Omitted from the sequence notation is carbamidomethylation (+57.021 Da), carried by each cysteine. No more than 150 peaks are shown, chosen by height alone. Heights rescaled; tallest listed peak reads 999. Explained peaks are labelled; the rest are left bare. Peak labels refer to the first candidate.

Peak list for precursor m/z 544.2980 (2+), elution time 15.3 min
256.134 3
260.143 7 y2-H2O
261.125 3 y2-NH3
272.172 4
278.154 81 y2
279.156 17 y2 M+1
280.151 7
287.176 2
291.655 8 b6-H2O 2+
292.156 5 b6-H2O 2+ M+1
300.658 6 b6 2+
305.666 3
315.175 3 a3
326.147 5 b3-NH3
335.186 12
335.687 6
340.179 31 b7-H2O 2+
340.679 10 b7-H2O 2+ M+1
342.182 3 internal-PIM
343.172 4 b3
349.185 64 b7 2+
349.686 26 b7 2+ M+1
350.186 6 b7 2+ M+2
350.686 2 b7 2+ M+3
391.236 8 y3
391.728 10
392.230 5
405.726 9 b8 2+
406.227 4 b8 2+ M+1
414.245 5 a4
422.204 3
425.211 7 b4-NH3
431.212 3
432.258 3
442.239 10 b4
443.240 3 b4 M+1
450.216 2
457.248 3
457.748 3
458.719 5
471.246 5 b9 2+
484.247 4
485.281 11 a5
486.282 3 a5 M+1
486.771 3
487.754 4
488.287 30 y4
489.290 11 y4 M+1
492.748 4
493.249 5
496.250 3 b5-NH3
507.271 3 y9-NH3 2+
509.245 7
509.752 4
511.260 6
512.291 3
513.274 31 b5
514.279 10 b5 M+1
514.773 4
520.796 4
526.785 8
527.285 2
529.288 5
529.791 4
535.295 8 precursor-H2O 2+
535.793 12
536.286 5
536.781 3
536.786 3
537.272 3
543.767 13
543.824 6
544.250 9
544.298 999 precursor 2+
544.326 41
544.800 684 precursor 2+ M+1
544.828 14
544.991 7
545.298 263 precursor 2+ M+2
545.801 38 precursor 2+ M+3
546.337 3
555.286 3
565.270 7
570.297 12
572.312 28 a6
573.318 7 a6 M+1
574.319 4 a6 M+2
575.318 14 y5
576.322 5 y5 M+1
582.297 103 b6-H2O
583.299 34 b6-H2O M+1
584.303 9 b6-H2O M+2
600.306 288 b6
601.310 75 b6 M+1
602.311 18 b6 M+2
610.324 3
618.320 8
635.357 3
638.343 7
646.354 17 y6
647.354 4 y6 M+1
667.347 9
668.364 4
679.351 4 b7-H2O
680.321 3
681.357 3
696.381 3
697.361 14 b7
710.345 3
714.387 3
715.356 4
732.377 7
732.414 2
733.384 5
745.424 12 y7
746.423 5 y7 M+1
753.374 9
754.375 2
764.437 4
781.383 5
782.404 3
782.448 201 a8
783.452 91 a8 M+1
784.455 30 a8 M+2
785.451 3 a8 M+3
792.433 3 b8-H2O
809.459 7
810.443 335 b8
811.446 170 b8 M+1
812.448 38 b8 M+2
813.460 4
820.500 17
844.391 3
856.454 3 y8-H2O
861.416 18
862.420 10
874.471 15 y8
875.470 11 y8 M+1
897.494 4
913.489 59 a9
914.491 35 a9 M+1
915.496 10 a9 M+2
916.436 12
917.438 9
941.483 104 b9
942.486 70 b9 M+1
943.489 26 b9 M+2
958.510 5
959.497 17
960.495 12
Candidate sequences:
  GREVASPIMK, probability 0.99
Modified residues: none
Elemental formula: C46H82N14O14S
Calculated mass: 1086.5856 Da
Precursor error: -3.8 ppm
Residues whose order the peaks leave open: G1-R2

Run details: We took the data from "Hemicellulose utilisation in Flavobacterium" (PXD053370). Sample: Flavobacterium sp. F52. Conditions of this sample: material: whole cells; medium: minimal A medium with glucose. The proteins underwent trypsin digestion. Data were collected on Orbitrap Fusion.